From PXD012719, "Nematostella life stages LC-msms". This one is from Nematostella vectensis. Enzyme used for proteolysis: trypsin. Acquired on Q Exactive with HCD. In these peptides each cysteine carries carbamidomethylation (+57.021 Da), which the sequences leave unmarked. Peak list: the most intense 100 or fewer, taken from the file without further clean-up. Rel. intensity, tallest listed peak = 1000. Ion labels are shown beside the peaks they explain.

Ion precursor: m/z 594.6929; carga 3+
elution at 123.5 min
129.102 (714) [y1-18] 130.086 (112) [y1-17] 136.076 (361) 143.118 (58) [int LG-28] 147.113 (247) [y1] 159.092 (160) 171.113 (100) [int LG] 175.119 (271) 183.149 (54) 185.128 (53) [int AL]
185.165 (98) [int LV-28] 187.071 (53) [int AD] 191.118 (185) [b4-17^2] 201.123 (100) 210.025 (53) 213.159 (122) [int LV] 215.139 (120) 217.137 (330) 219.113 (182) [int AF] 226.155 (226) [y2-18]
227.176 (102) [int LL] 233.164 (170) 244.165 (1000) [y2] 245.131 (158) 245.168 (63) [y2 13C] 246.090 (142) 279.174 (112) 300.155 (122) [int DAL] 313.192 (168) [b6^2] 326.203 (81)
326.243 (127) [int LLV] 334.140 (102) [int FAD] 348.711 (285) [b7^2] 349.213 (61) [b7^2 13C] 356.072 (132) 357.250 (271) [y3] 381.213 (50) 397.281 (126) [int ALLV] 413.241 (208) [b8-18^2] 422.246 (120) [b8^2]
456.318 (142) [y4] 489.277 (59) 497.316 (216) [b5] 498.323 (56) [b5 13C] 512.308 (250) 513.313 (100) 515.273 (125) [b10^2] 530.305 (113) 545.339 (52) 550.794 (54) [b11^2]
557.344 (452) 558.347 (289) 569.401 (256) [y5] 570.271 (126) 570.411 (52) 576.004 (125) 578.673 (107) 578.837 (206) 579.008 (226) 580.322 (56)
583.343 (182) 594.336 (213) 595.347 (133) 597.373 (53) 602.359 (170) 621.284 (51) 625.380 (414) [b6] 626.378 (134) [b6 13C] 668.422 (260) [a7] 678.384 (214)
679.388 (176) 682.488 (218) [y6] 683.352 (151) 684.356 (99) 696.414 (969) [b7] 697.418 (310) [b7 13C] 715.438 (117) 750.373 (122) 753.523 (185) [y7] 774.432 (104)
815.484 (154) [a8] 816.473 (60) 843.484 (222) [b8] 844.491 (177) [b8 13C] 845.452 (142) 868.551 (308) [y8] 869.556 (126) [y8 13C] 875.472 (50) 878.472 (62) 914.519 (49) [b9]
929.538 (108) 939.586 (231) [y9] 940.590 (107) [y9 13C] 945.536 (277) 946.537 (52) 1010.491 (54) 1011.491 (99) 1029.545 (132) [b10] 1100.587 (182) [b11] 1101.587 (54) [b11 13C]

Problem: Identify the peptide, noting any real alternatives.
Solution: ARLGVQAFADALLVIPK (0.99)

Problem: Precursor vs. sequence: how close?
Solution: Theoretical m/z = 594.6927, thus error = +0.3 ppm.

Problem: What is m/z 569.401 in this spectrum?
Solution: m/z 569.401: y5, the last 5 residues (LVIPK), charge 1+.

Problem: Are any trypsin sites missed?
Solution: 1 found, after R2.